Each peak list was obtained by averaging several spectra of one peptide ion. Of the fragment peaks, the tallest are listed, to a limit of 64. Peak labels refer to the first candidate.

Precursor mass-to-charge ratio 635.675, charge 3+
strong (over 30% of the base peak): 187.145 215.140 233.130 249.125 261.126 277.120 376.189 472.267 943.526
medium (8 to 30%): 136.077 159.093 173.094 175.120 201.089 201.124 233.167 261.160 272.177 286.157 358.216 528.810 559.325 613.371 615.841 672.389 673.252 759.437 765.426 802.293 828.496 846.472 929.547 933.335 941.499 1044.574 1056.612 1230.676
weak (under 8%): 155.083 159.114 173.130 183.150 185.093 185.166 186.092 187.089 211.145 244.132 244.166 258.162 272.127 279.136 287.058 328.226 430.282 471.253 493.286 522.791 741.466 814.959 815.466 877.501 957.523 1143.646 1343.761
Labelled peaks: 175.12 y1 | 613.37 y5 | 741.47 y6 | 828.50 y7 | 929.55 y8 | 1044.57 y9 | 522.79 y9²⁺ | 1143.65 y10 | 1230.68 y11 | 615.84 y11²⁺ | 1343.76 y12 | 672.39 y12²⁺ | 765.43 y13²⁺ | 814.96 y14²⁺ | 277.12 b2 | 376.19 b3 | 249.13 a2 | 159.09 immonium W | 815.47 y14²⁺ M+1
Peptide candidates: {"FEVWISVDTSKPEVIR": 0.99}
Formula: C88H137N21O26 | Matched intensity: 30% | Cleavages seen: 11 of 15 | Source protein: Dihydropteroate synthase (folP, P0AC13) | Protein positions: 89-104 | Order not fixed by the main ion series: F1-E2, P12-I15

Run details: Derived from Escherichia coli. Fragmented using HCD.